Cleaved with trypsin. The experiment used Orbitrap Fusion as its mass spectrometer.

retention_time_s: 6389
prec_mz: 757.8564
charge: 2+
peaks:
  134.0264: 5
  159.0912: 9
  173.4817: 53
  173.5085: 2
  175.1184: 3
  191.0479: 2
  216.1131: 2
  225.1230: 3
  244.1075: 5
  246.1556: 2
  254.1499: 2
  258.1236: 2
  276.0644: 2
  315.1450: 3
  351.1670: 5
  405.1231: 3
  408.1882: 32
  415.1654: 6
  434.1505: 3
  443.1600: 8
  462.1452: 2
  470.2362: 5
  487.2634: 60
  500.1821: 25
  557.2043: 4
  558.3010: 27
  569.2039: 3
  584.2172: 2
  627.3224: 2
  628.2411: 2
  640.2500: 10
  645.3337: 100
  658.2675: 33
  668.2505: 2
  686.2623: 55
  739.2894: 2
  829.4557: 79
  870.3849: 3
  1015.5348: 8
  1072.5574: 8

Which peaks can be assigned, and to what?
175.1184	y1
246.1556	y2
487.2634	y5
558.3010	y6
645.3337	y7
829.4557	y9
1015.5348	y10
1072.5574	y11
225.1230	b2
443.1600	b4
500.1821	b5
686.2623	b6
870.3849	b8
470.2362	y5-NH3
627.3224	y7-H2O
668.2505	b6-H2O
739.2894	b7-H2O
254.1499	a3
415.1654	a4
658.2675	a6
216.1131	int GW-CO
244.1075	int GW
258.1236	int WA
276.0644	int GC[Carboxymethyl]G
315.1450	int GWA
405.1231	int C[Carboxymethyl]GW
462.1452	int GC[Carboxymethyl]GW
159.0912	imm. W

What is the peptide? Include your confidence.
  [Gln->pyro-Glu]-QLGC[Carboxymethyl]GWAISAPGSAR	0.99

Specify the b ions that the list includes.
b2, b4, b5, b6 and b8.